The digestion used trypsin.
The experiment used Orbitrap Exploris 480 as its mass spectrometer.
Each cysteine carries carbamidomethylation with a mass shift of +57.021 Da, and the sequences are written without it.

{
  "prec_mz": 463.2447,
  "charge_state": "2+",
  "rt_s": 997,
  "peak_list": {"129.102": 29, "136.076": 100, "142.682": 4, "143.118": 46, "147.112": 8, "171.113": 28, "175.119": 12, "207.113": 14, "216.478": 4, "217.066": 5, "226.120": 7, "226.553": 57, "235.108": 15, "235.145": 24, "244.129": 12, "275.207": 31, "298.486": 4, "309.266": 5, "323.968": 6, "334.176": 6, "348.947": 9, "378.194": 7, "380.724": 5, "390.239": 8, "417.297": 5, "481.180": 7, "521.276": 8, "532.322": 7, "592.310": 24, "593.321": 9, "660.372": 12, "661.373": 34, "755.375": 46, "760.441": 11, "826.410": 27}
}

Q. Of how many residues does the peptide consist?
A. Residues: 8.

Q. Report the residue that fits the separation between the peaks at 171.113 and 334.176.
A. The gap equals 163.063 and corresponds to tyrosine (Y), which has a residue mass of 163.063.

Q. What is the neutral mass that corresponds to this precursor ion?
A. 924.475 Da, calculated as (m/z − 1.00728) × 2.

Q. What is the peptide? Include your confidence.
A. VAYAMDKK (very high)

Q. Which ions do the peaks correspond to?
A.
129.102,y1-H2O
136.076,imm(Y)
143.118,a2
147.112,y1
171.113,b2
207.113,int. AY-CO
235.108,int. AY
244.129,int. DK
275.207,y2
334.176,b3
378.194,y6²⁺
390.239,y3
521.276,y4
592.310,y5
755.375,y6
826.410,y7

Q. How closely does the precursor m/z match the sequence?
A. The calculated m/z equals 463.2442; accordingly, the error equals +1.0 ppm.

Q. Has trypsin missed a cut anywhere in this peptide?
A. 1 skipped, after K7.

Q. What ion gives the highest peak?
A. The signal at m/z 136.076 is annotated imm(Y): the immonium ion of tyrosine.

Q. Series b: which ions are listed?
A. b2 and b3.